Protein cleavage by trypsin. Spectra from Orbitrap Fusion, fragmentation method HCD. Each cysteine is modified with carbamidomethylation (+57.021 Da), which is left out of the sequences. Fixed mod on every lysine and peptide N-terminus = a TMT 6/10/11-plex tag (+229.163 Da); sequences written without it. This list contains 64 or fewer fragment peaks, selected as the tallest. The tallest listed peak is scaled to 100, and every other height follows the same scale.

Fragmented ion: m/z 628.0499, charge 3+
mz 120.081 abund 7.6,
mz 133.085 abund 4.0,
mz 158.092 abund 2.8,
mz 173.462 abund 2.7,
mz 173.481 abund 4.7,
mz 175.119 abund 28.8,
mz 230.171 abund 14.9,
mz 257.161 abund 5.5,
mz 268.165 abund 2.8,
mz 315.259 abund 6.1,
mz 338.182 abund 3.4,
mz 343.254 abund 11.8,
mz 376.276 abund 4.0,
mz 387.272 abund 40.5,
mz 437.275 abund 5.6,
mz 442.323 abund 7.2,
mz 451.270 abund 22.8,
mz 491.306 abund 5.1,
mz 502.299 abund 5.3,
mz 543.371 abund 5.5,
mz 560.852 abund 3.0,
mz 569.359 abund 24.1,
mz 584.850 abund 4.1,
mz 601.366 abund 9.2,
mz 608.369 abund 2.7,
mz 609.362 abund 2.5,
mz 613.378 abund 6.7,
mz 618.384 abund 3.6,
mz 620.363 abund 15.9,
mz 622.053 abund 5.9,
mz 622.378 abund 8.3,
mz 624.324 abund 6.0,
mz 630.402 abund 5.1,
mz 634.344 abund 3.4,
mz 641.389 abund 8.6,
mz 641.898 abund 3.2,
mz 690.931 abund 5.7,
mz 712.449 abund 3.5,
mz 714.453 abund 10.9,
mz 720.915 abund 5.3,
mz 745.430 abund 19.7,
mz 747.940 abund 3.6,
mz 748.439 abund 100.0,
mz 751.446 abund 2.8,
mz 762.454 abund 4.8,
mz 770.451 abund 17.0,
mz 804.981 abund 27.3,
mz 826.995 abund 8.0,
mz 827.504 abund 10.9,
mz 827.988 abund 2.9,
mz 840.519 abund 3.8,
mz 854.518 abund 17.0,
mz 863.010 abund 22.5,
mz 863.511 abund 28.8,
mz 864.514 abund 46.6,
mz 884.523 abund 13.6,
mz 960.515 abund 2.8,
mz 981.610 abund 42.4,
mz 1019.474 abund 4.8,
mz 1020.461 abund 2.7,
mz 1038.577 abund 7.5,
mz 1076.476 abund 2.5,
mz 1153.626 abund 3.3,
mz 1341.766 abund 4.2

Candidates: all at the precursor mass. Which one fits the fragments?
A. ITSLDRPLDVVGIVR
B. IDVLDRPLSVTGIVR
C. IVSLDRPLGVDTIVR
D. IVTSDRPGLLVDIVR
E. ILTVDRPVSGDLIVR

(D)
b and y ions matched to peaks: 8 for A, 7 for B, 9 for C, 22 for D and 7 for E.

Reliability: 99%
Peak identities: b12^2 (748.439) | y9 (981.610) | y3 (387.272) | y1 (175.119) | b13^2 (804.981) | y10^2 (569.359) | b6^2 (451.270) | b5 (745.430) | b14^2 (854.518) | y14^2 (770.451) | whole tag (230.171) | b1 (343.254) | y6 (714.453) | y5 (601.366) | b10^2 (641.389) | parent-NH3^3 (622.378) | b8-NH3 (1038.577) | b2 (442.323) | a1 (315.259) | b11^2 (690.931) | b3 (543.371) | y2-NH3 (257.161) | y4 (502.299) | y13^2 (720.915) | b4 (630.402) | y9^2 (491.306) | b9^2 (584.850) | y10-NH3^2 (560.852) | y1-NH3 (158.092) | internal-PGL (268.165)